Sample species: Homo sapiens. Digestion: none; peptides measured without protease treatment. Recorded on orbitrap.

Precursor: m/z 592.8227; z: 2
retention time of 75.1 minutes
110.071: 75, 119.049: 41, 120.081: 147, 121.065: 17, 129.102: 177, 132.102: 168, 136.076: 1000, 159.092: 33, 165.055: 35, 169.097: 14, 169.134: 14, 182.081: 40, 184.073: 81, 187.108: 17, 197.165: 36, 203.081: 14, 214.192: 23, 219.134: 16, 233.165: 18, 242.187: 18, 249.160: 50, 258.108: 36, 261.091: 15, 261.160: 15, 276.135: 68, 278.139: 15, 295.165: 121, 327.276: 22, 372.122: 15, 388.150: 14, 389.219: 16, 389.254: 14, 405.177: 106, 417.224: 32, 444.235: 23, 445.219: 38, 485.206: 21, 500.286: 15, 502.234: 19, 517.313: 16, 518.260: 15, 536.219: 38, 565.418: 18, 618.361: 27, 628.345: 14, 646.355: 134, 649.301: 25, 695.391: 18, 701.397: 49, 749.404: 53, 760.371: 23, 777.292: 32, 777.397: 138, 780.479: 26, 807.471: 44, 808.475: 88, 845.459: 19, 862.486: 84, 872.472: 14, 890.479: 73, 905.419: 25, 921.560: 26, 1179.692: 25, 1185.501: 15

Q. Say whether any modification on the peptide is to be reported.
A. The answer is no.

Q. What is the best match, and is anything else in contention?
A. KIFQEMLYI (confidence 99%)

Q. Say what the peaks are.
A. 120.081 is Imm-F; 132.102 is y(1); 136.076 is Imm-Y; 214.192 is a(2); 233.165 is IF-CO internal; 242.187 is b(2); 258.108 is QE internal; 261.091 is EM internal; 261.160 is IF internal; 276.135 is FQ internal; 295.165 is y(2); 389.219 is IFQ internal; 389.254 is b(3); 405.177 is FQE internal; 500.286 is b(4)-NH3; 502.234 is QEML internal; 517.313 is b(4); 518.260 is IFQE internal; 536.219 is FQEM internal; 618.361 is a(5); 628.345 is b(5)-H2O; 646.355 is b(5); 749.404 is a(6); 760.371 is b(6)-NH3; 777.397 is b(6); 862.486 is a(7); 872.472 is b(7)-H2O; 890.479 is b(7)